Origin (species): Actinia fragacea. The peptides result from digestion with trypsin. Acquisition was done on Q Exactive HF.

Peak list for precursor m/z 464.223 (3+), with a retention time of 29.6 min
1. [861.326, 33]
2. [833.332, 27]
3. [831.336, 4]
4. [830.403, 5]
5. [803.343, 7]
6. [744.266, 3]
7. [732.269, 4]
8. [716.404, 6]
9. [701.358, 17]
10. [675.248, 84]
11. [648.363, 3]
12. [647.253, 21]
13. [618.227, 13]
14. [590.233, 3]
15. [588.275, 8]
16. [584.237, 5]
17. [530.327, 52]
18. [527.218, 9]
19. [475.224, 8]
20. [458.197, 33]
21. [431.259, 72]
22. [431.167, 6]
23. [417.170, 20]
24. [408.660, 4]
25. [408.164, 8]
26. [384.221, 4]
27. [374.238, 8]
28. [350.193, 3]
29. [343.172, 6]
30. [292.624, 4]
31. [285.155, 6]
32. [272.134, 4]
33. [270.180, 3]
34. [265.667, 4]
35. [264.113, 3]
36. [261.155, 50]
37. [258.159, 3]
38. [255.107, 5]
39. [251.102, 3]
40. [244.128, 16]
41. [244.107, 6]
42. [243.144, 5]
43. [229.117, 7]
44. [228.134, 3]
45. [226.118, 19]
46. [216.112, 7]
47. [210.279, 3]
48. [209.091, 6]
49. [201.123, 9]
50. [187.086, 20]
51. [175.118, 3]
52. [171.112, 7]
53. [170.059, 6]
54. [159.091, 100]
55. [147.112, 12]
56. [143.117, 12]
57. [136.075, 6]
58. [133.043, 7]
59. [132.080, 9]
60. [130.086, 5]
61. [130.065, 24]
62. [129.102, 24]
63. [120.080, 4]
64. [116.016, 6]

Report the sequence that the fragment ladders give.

The precursor at m/z 464.223, charge 3+, has a neutral mass of 1389.647 Da.

y series | from C-terminus | start H2O + H+ (19.018):
y1 147.112: +128.094 = K
y2 261.155: +114.043 = N
y3 374.238: +113.083 = L/I
y4 431.259: +57.021 = G
y5 530.327: +99.068 = V
y6 716.404: +186.077 = W
Step from the last y ion to MH+: 674.25 = residues left unassigned

With a proton (1.007) as the starting point, the b ladder from the N-terminus reads:
b2 272.134: +271.127 = a gap (could be D + R, in either order)
b3 343.172: +71.038 = A
b4 458.197: +115.025 = D
b5 618.227: +160.030 = C(+57.02)
b6 675.248: +57.021 = G
b7 861.326: +186.078 = W

Sequence with mass gaps: [gap 271.127]ADC(+57.02)GWVGLNK. Mass does not tell L from I, so L stands for either.

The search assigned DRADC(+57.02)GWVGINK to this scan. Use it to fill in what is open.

The gap of 271.127 is DR, calculated 271.128.
Peptide mass: 1389.646 Da (calculated).

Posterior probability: 99%
Ions assigned: 129.102: y1-H2O; 130.086: y1-NH3; 133.043: imm(C(cam)); 143.117: int GI-CO; 147.112: y1; 159.091: imm(W); 171.112: int GI; 216.112: int GW-CO; 228.134: int IN; 243.144: y2-H2O; 244.107: int GW; 244.128: y2-NH3; 255.107: b2-NH3; 261.155: y2; 265.667: y5++; 270.180: int VGI; 272.134: b2; 285.155: int GIN; 343.172: b3; 350.193: y6-NH3++; 374.238: y3; 384.221: int VGIN; 431.167: b7++; 431.259: y4; 458.197: b4; 530.327: y5; 590.233: a5; 618.227: b5; 647.253: a6; 675.248: b6; 716.404: y6; 833.332: a7; 861.326: b7